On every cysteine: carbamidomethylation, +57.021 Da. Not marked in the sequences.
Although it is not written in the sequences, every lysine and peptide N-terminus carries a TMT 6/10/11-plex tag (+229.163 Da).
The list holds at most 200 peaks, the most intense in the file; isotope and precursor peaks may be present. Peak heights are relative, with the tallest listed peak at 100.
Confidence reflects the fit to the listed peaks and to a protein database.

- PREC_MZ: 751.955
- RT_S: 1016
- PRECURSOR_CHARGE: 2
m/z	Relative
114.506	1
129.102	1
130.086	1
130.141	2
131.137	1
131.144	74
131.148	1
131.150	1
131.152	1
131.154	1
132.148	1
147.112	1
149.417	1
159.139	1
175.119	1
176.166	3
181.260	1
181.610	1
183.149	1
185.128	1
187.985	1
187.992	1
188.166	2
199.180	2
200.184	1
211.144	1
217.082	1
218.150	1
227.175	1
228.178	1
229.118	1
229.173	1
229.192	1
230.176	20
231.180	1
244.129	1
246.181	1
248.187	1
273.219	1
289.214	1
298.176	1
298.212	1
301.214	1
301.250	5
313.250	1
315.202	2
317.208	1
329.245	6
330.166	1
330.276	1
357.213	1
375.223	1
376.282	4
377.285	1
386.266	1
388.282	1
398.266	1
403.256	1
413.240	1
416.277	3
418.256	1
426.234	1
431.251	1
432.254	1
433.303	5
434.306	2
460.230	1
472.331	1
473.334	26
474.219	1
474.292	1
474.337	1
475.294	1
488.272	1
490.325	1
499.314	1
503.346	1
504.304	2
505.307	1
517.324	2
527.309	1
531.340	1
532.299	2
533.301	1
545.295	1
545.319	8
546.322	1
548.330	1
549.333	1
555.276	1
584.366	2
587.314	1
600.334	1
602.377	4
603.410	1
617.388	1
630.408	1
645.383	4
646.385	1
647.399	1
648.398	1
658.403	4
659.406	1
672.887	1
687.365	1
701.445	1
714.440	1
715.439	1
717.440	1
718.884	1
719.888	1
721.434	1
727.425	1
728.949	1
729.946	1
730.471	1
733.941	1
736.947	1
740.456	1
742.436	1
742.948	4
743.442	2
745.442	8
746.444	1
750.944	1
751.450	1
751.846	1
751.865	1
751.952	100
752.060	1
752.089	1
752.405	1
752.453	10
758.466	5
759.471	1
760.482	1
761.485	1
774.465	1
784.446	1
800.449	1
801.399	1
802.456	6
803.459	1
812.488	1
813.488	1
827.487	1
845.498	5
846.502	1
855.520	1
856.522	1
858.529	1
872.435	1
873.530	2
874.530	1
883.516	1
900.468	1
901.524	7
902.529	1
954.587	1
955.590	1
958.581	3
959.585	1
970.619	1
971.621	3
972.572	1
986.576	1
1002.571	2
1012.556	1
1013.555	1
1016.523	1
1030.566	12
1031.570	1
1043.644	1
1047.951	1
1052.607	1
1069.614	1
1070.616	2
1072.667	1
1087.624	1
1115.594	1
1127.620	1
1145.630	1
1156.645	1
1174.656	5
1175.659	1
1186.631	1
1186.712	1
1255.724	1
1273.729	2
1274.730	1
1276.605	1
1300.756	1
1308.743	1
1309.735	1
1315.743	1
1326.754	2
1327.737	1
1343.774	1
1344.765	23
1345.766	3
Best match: STLNIPGTGGK (very strong)
Modified residues: only the fixed ones | Elemental formula: C60[13C]8H117N15[15N]2O20 | Intensity explained: 27% | Protein: Translation initiation factor IF-2 (infB, P0A706) | Protein positions: 67-77 | Organism: Escherichia coli | Order not shown by the fragments: G7-T8
Ions assigned: tag reporter (130.141) | tag reporter (131.137) | tag reporter (131.144) | tag reporter (131.148) | tag reporter (131.150) | tag reporter (131.152) | a1 (289.214) | b1 (317.208) | y1 (376.282) | y1 isotope (377.285) | y2-NH3 (416.277) | b2 (418.256) | y2 (433.303) | y2 isotope (434.306) | y3 (490.325) | a3 (503.346) | b3 (531.340) | a4 (617.388) | b4 (645.383) | b4 isotope (646.385) | y5 (648.398) | y6-H2O (727.425) | a5 (730.471) | b5-H2O (740.456) | p-H2O^2 (742.948) | y6 (745.442) | y6 isotope (746.444) | b5 (758.466) | b5 isotope (759.471) | b6 (855.520) | y7 (858.529) | y8 (972.572) | b9-H2O (1052.607) | b9 (1070.616) | b10 (1127.620) | y10 (1186.712)
Further peaks fit a co-eluting peptide: SNTPILVDGK (2+, m/z 751.46): b2 (431.251) | b3 (532.299) | y3 (548.330) | y4 (647.399) | b5 (742.436) | y5 (760.482) | b7 (954.587) | y7 (970.619) | b8 (1069.614)

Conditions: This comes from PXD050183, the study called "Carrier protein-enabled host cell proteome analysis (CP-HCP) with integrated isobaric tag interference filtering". The analysed material came from Escherichia coli. Sample conditions: strain: DH5-alpha; material: cell lysate digest; medium: LB broth. For digestion, trypsin was used. The instrument was Orbitrap Fusion, and the fragmentation method was HCD.